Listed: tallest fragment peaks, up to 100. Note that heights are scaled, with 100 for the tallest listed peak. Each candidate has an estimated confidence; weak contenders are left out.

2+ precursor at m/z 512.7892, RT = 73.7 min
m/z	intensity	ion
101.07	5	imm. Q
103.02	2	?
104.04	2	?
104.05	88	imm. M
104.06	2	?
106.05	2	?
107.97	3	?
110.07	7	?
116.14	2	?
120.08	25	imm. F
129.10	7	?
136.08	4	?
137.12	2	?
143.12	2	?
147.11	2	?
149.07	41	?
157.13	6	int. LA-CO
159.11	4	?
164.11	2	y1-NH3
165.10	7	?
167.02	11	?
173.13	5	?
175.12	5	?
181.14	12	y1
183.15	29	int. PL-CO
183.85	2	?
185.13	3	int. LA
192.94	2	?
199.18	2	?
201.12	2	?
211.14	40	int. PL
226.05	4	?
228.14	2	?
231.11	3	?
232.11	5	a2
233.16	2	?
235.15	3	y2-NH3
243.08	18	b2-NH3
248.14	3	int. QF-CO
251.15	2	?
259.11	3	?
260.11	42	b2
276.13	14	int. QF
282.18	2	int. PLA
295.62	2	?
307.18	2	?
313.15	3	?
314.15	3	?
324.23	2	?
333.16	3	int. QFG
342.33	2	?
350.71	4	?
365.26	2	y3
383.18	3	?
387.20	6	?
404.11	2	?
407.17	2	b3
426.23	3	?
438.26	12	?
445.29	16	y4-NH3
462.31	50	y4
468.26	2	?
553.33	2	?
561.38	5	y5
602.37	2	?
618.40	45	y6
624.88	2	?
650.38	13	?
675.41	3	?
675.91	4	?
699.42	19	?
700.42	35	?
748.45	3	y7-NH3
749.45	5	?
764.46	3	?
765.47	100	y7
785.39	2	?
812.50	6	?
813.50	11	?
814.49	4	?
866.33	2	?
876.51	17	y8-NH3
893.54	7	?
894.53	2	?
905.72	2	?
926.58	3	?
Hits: {"MQFGVPLAR[Label:13C(6)]": "99%"}
Modified residues: a heavy SILAC label on R9
Chemical formula: C40[13C]6H75N13O11S
Calculated monoisotopic mass: 1023.5631 Da
Precursor mass error: +0.7 ppm
Bonds covered: 6 of 8
Organism: Homo sapiens
Precursor neutral mass: 1023.564 Da
Order not shown by the fragments: M1-Q2, L7-A8

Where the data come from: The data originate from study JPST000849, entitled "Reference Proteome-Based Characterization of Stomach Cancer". The biological material was derived from Homo sapiens. Experimental condition: strain: SNU-1; material: cells; health: stomach cancer; fraction: fraction 7. Protease used: trypsin. MS instrument: Q Exactive | fragmentation: HCD.